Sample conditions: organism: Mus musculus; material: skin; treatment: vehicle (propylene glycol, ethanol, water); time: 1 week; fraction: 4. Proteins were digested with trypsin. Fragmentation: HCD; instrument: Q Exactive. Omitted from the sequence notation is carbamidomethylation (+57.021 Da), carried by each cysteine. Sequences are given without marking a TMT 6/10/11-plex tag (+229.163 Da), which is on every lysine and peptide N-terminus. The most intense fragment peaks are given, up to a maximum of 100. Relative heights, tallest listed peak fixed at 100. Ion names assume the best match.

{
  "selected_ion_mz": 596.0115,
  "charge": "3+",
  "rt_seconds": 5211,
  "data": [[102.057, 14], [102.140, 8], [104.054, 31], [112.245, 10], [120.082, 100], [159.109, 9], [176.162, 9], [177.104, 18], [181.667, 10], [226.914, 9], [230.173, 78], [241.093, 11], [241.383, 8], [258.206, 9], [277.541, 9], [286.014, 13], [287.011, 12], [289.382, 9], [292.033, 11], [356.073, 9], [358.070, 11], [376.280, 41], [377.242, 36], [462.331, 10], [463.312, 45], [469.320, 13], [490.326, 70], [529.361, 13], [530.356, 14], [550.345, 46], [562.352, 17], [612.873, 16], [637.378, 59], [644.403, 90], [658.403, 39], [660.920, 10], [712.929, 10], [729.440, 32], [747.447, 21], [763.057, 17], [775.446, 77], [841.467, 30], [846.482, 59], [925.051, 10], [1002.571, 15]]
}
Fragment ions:
m/z 376.280: y1 +K
m/z 463.312: y2 +S
m/z 550.345: y3 +S
m/z 637.378: y4 +S
m/z 841.467: y6 +GF
m/z 377.242: b1 +F
m/z 490.326: b2 +L
m/z 644.403: b4 +PG
m/z 775.446: b5 +M
m/z 846.482: b6 +A
m/z 1002.571: b8 +VG
m/z 462.331: a2
m/z 747.447: a5
m/z 104.054: imm(M)
m/z 120.082: imm(F)
m/z 230.173: intact tag
Best candidate: FLPGMAVGFSSSK
Posterior probability: 0.99
Other candidates: none in contention
Modified residues: only the fixed ones
Elemental formula: C77[13C]8H134N16[15N]2O21S
Precursor error: +12.6 ppm
Intensity explained: 68%
Source protein: Spermidine synthase (Srm, Q64674)
Order taken from the database: P3-G4